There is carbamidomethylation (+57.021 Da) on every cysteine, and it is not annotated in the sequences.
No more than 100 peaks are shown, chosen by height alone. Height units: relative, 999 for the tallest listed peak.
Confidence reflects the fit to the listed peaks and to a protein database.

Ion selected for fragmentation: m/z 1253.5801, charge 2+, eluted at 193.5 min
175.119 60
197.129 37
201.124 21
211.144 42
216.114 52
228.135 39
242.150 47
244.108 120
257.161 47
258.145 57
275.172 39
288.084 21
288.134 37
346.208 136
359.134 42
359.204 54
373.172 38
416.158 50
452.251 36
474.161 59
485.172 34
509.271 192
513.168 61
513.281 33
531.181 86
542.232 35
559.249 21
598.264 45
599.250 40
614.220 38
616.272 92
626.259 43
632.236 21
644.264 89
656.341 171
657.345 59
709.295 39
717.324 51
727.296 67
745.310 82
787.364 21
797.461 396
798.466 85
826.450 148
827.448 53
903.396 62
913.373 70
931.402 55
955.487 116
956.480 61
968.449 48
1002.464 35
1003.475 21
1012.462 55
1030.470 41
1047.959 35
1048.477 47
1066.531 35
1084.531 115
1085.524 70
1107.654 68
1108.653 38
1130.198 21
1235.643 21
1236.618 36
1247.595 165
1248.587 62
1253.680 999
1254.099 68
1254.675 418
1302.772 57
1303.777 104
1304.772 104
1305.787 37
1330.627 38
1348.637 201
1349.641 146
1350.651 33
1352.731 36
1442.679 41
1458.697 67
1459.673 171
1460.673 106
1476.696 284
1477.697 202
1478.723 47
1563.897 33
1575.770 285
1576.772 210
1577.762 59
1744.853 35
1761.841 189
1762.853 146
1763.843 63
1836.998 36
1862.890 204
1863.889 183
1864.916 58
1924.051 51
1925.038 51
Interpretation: GWGDDITWVQTYEEGLFYAQK, 99%
Mods: none
Chemical formula: C117H160N26O36
Precursor mass error: -1.3 ppm
Explained intensity: 59%
Bonds covered: 16 of 20
Protein match: Anterior gradient protein 3 (AGR3, Q8TD06)
Residues: 37-57
Species: Homo sapiens
Precursor neutral mass: 2505.146 Da
Order not shown by the fragments: G1-W2, G3-D4, G15-L16, Q20-K21
Ion assignments: 216.114 -> a2; 228.135 -> internal VQ; 244.108 -> b2; 257.161 -> y2-18; 258.145 -> y2-17; 275.172 -> y2; 288.084 -> internal GDD; 288.134 -> internal TW; 346.208 -> y3; 359.134 -> internal WGD; 416.158 -> b4; 474.161 -> internal WGDD; 509.271 -> y4; 513.168 -> b5-18; 531.181 -> b5; 616.272 -> a6; 626.259 -> b6-18; 644.264 -> b6; 656.341 -> y5; 657.345 -> y5 M+1; 717.324 -> a7; 727.296 -> b7-18; 745.310 -> b7; 826.450 -> y7; 827.448 -> y7 M+1; 903.396 -> a8; 913.373 -> b8-18; 931.402 -> b8; 955.487 -> y8; 1002.464 -> a9; 1003.475 -> a9 M+1; 1012.462 -> b9-18; 1030.470 -> b9; 1066.531 -> y9-18; 1084.531 -> y9; 1247.595 -> y10; 1248.587 -> y10 M+1; 1330.627 -> y11-18; 1348.637 -> y11; 1349.641 -> y11 M+1; 1350.651 -> y11 M+2; 1458.697 -> y12-18; 1459.673 -> y12-17; 1460.673 -> y12-17 M+1; 1476.696 -> y12; 1477.697 -> y12 M+1; 1575.770 -> y13; 1576.772 -> y13 M+1; 1577.762 -> y13 M+2; 1761.841 -> y14; 1762.853 -> y14 M+1; 1763.843 -> y14 M+2; 1862.890 -> y15; 1863.889 -> y15 M+1

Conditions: The analysed material came from Homo sapiens. Experimental condition: material: colon mucosal biopsy (sigmoid colon); clinical group: healthy; treatment: RNAlater; time: 0 min before stabilization; method: label-free nanoLC-MS/MS, Q Exactive Plus, positive HCD. For digestion, trypsin was used. The method of fragmentation was HCD.